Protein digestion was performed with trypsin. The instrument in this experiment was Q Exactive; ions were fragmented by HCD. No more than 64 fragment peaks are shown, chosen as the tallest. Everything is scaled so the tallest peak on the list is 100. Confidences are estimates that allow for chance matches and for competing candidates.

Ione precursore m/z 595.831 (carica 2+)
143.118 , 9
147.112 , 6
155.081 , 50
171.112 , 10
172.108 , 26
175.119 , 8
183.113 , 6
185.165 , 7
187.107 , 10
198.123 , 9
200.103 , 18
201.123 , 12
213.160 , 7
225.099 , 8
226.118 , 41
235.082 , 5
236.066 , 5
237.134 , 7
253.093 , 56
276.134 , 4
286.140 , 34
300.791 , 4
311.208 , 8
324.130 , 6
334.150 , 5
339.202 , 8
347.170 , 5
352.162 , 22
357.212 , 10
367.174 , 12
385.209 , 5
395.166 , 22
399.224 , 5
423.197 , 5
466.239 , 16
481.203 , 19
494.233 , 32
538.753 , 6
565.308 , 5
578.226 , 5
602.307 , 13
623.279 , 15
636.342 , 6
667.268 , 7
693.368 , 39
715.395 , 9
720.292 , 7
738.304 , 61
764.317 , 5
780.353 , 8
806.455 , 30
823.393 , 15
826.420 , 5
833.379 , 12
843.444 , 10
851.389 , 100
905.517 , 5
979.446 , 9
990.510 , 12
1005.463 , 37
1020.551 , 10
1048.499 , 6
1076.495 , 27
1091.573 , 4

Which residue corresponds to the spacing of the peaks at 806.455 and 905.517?
The difference is 99.062, which corresponds to valine (V), residue mass 99.068.

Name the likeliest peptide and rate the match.
VADVLGAAFATR, probability 0.99

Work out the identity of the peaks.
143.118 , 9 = a2
147.112 , 6 = none
155.081 , 50 = none
171.112 , 10 = b2
172.108 , 26 = none
175.119 , 8 = y1
183.113 , 6 = none
185.165 , 7 = none
187.107 , 10 = none
198.123 , 9 = none
200.103 , 18 = none
201.123 , 12 = none
213.160 , 7 = none
225.099 , 8 = none
226.118 , 41 = none
235.082 , 5 = none
236.066 , 5 = none
237.134 , 7 = none
253.093 , 56 = none
276.134 , 4 = none
286.140 , 34 = b3
300.791 , 4 = none
311.208 , 8 = none
324.130 , 6 = none
334.150 , 5 = none
339.202 , 8 = none
347.170 , 5 = none
352.162 , 22 = none
357.212 , 10 = a4
367.174 , 12 = none
385.209 , 5 = b4
395.166 , 22 = none
399.224 , 5 = none
423.197 , 5 = none
466.239 , 16 = none
481.203 , 19 = none
494.233 , 32 = none
538.753 , 6 = none
565.308 , 5 = y5
578.226 , 5 = none
602.307 , 13 = none
623.279 , 15 = none
636.342 , 6 = y6
667.268 , 7 = none
693.368 , 39 = y7
715.395 , 9 = none
720.292 , 7 = none
738.304 , 61 = none
764.317 , 5 = none
780.353 , 8 = none
806.455 , 30 = y8
823.393 , 15 = none
826.420 , 5 = none
833.379 , 12 = none
843.444 , 10 = none
851.389 , 100 = none
905.517 , 5 = y9
979.446 , 9 = none
990.510 , 12 = none
1005.463 , 37 = none
1020.551 , 10 = y10
1048.499 , 6 = none
1076.495 , 27 = none
1091.573 , 4 = y11

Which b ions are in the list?
b2, b3 and b4.

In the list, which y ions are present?
y1, y5, y6, y7, y8, y9, y10 and y11.